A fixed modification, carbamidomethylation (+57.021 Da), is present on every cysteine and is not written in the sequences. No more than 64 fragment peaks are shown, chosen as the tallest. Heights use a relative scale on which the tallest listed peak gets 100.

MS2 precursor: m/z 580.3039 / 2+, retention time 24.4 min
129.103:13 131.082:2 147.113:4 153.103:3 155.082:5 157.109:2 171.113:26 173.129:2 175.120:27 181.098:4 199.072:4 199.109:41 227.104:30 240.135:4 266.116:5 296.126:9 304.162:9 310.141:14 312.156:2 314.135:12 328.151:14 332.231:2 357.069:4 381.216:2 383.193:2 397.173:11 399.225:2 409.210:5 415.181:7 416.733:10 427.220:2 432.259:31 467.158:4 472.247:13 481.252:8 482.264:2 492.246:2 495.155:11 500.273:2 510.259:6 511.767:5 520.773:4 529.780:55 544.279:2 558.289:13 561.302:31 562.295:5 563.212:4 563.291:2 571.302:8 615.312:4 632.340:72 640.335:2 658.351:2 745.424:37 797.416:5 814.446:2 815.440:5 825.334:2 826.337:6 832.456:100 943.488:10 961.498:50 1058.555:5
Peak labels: y7+ = 832.456, y5+ = 632.340, y9++ = 529.780, y8+ = 961.498, b2+ = 199.109, y6+ = 745.424, y3+ = 432.259, y4+ = 561.302, internal-PE = 227.104, y1+ = 175.120, a2+ = 171.113, b3-H2O+ = 310.141, b3+ = 328.151, y8-H2O++ = 472.247, internal-PES = 314.135, b4-H2O+ = 397.173, y7++ = 416.733, y8-H2O+ = 943.488, y2+ = 304.162, internal-PES-H2O = 296.126, prec-H2O++ = 571.302, y8++ = 481.252, b4+ = 415.181, b5-H2O+ = 510.259, y9+ = 1058.555, y5-NH3+ = 615.312, b2-H2O+ = 181.098, y9-H2O++ = 520.773, y4-NH3+ = 544.279, internal-PESL = 427.220, y7-H2O+ = 814.446, y1-H2O+ = 157.109
Candidate sequences:
1. TPESLAEKER (almost certain)
Mods: none | Elemental formula: C48H82N14O19 | Precursor error: +4.5 ppm | Backbone bonds with an ion: 9 of 9 | Observed mass: 1158.593 Da | Order not shown by the fragments: none

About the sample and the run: Taxonomy: Homo sapiens. Precursors were fragmented using HCD.